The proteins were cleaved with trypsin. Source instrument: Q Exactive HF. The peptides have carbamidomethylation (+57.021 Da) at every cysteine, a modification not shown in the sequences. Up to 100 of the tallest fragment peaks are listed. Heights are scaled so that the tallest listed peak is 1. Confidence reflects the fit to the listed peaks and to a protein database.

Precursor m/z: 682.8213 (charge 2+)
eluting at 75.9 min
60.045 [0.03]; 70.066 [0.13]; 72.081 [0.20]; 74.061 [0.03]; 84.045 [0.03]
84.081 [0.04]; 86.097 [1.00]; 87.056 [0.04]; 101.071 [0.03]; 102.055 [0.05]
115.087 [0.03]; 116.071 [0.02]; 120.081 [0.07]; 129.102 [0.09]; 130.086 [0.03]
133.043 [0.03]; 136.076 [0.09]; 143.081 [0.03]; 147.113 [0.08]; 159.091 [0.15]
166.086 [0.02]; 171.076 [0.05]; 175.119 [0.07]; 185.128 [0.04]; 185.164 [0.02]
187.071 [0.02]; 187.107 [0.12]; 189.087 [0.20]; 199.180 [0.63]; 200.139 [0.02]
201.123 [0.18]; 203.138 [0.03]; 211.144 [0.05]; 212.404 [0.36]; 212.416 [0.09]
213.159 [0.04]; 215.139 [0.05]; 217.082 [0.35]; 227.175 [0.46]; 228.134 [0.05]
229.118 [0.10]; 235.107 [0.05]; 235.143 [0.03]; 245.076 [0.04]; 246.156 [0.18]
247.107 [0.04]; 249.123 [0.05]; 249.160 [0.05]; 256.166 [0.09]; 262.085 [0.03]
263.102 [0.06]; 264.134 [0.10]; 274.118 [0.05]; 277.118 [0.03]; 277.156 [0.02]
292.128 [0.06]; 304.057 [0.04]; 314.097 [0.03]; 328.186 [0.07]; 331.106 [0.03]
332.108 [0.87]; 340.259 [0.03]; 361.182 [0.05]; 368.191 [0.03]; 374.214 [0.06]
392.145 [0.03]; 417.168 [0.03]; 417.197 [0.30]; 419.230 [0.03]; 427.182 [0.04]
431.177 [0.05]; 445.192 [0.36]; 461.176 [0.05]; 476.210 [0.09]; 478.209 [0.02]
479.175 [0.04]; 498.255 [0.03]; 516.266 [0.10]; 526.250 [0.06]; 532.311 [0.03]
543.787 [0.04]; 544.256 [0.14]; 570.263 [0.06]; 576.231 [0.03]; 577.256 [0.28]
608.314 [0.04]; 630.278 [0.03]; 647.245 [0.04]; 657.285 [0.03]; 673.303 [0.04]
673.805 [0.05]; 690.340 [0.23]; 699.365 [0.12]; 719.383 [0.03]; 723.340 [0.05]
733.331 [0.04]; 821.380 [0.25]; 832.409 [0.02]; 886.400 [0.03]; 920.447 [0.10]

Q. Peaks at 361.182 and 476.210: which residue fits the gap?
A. Spacing 115.028 -> aspartate (D), residue mass 115.027.

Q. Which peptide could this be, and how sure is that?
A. SEDIVMLTDDAR - very high

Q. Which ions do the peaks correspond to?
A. 60.045 a1; 72.081 imm(V); 74.061 imm(T); 84.045 imm(E-H2O); 86.097 imm(L/I); 102.055 imm(E); 175.119 y1; 185.164 int. IV-CO; 187.071 int. DA; 189.087 a2; 201.123 int. DI-CO; 213.159 int. IV; 215.139 int. LT; 217.082 b2; 229.118 int. DI; 245.076 int. ED; 246.156 y2; 314.097 b3-H2O; 328.186 int. DIV; 332.108 b3; 361.182 y3; 417.197 a4; 427.182 b4-H2O; 445.192 b4; 476.210 y4; 516.266 a5; 526.250 b5-H2O; 544.256 b5; 577.256 y5; 657.285 b6-H2O; 690.340 y6; 821.380 y7; 920.447 y8

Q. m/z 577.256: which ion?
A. It is y5 at m/z 577.256: the last 5 residues (TDDAR), charge 1+.

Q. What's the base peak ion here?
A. Ion imm(L/I) is the peak at m/z 86.097: the immonium ion of leucine or isoleucine.

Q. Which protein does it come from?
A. Metacaspase-1 (CNAG_04636, J9VY73), residues 200 to 211.